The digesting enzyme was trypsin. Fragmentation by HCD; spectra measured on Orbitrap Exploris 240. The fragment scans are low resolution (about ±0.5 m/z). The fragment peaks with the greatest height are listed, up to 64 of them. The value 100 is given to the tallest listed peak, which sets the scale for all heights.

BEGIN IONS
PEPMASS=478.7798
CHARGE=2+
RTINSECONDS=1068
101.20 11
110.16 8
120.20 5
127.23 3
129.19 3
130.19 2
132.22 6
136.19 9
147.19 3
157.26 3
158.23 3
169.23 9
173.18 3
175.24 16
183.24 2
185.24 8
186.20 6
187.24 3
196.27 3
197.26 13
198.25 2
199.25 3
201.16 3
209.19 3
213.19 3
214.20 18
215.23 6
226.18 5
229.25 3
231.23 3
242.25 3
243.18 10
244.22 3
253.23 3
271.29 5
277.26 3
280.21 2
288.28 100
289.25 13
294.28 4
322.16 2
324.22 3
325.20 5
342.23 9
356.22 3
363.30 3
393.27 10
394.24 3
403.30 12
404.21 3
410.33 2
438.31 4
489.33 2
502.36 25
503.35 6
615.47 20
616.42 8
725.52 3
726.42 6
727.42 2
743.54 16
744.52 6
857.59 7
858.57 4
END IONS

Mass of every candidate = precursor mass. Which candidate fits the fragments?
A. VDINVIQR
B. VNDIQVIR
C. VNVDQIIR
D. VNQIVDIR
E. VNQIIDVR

Result: D, VNQIVDIR.

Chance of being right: 0.99
Matched peaks:
288.28: y2
502.36: y4
615.47: y5
214.20: b2
175.24: y1
743.54: y6
197.26: b2-NH3
403.30: y3
342.23: b3
616.42: y5 iso1
857.59: y7
744.52: y6 iso1
503.35: y4 iso1
271.29: y2-NH3
325.20: b3-NH3
438.31: b4-NH3
858.57: y7 iso1
158.23: y1-NH3
157.26: y1-H2O
725.52: y6-H2O
196.27: b2-H2O
404.21: y3 iso1
324.22: b3-H2O